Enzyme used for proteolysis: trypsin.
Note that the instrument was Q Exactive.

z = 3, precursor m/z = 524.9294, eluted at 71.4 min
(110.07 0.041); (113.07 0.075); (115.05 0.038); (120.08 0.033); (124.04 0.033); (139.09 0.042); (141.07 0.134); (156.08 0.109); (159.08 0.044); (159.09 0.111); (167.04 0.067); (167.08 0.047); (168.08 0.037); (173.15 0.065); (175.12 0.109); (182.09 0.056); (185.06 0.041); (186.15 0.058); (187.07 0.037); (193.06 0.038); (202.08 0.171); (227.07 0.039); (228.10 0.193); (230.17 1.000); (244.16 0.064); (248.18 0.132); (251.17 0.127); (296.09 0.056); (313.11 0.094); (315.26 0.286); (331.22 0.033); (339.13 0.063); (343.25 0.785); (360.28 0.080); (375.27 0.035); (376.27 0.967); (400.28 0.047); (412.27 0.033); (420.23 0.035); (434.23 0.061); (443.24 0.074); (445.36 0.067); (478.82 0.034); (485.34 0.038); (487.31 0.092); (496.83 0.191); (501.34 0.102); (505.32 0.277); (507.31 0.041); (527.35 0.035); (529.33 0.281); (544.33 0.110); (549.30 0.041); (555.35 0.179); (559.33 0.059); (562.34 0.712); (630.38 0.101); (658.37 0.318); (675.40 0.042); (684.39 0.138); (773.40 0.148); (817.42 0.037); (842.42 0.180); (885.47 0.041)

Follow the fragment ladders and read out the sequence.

From precursor m/z 524.9294 and charge 3+, the neutral mass comes to 1571.766 Da.

Stepping through the y ions from the C-terminus, beginning from water plus a proton (19.018):
y1 376.27: +357.25 = K(+229.16)
y2 505.32: +129.05 = E
y3 562.34: +57.02 = G
Remainder from the last y ion to MH+: 1010.43 = unidentified residues

b series, read from the N-terminus, starting from a proton (1.007):
b1 343.25: +342.24 = L/I with the terminal +229.16
b2 529.33: +186.08 = W
b3 658.37: +129.04 = E
b4 773.40: +115.03 = D

From b 773.40, y 562.34 and the neutral mass: 238.04 = unidentified residues

Combined: [TMT6plex]-LWED{238.04}GEK[TMT6plex]. These steps give only the mass of each gap. Each L may be isoleucine.

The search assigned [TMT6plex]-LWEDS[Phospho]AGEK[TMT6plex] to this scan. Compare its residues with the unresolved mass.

S[Phospho]A accounts for the 238.04 gap (calc. 238.035).
Calculated mass 1571.764 Da; observed 1571.766 Da.

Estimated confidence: very high
Identified fragments:
376.27 y1 +K[TMT6plex]
505.32 y2 +E
562.34 y3 +G
343.25 b1 +[TMT6plex]-L
529.33 b2 +W
658.37 b3 +E
773.40 b4 +D
487.31 y2-H2O
244.16 y2-H2O 2+
544.33 y3-H2O
817.42 y6-H3PO4
842.42 b5-H3PO4
315.26 a1
501.34 a2
630.38 a3
159.08 int(GE-CO)
187.07 int(GE)
159.09 imm(W)
230.17 whole tag